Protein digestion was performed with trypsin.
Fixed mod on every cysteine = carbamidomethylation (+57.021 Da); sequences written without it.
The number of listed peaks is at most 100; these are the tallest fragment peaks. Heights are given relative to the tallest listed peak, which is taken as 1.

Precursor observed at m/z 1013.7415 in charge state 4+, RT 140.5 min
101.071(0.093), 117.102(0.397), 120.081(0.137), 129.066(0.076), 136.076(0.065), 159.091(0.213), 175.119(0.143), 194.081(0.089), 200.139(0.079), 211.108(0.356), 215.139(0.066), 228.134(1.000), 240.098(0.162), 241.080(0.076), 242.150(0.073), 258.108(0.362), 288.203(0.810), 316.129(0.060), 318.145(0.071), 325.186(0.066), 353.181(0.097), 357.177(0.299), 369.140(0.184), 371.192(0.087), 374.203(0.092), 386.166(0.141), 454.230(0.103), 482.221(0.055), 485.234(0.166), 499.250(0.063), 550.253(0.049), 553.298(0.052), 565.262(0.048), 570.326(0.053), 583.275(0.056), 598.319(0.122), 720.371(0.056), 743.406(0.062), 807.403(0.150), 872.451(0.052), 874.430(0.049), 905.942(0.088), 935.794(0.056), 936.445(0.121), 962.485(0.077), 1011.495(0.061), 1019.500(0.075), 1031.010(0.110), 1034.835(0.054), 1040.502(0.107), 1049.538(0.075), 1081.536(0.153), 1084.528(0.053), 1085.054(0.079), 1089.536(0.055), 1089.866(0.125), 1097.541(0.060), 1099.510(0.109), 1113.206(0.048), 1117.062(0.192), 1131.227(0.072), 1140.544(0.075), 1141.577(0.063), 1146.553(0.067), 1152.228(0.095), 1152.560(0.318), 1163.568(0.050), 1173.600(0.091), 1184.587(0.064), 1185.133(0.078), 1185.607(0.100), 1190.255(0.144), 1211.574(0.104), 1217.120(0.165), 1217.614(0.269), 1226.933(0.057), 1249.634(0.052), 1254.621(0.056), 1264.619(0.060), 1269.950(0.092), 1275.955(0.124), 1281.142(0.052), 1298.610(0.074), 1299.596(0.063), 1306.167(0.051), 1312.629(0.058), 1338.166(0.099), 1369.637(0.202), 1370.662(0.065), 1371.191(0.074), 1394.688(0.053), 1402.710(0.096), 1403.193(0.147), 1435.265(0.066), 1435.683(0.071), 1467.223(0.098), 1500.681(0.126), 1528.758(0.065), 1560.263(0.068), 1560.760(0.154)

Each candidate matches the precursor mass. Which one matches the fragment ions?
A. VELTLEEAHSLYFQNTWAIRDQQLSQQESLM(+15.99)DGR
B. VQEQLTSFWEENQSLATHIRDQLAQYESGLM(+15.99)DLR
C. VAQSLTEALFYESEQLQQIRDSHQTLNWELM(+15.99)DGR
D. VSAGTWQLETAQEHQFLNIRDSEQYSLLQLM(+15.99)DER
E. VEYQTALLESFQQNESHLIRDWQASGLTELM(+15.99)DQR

B, which is VQEQLTSFWEENQSLATHIRDQLAQYESGLM(+15.99)DLR. Matched b and y ion counts: 1 for A, 23 for B, 1 for C, 1 for D and 2 for E.

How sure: 0.99
Fragment ions: 101.071 [imm(Q)], 120.081 [imm(F)], 136.076 [imm(Y)], 159.091 [imm(W)], 175.119 [y1+], 200.139 [a2+], 211.108 [b2-NH3+], 215.139 [internal LT], 228.134 [b2+], 240.098 [internal QE-H2O], 242.150 [internal QL], 258.108 [internal QE], 288.203 [y2+], 316.129 [internal WE], 353.181 [internal EQL-H2O], 357.177 [b3+], 371.192 [internal EQL], 386.166 [internal QEQ], 485.234 [b4+], 499.250 [internal QEQL], 550.253 [y9++], 570.326 [a5+], 598.319 [b5+], 720.371 [y6+], 743.406 [y7-CH4SO+], 807.403 [y7+], 872.451 [y8-CH4SO+], 905.942 [y15++], 936.445 [y8+], 962.485 [y16++], 1031.010 [y17++], 1040.502 [y26+++], 1049.538 [y18-CH4SO++], 1081.536 [y18++], 1085.054 [y19-CH4SO++], 1099.510 [y9+], 1117.062 [y19++], 1152.228 [y29+++], 1152.560 [y29+++ isotope], 1163.568 [y10-CH4SO+], 1173.600 [y20++], 1217.120 [y21++], 1217.614 [y21++ isotope], 1281.142 [y22++], 1298.610 [y11+], 1306.167 [y23-CH4SO++], 1312.629 [b22-NH3++], 1338.166 [y23++]
Apparently also in the isolation window: GQNDLMGTAEDFADQFLR (2+), giving 1011.495 [y8+], 1211.574 [y10+], 1369.637 [y12+], 1500.681 [y13+]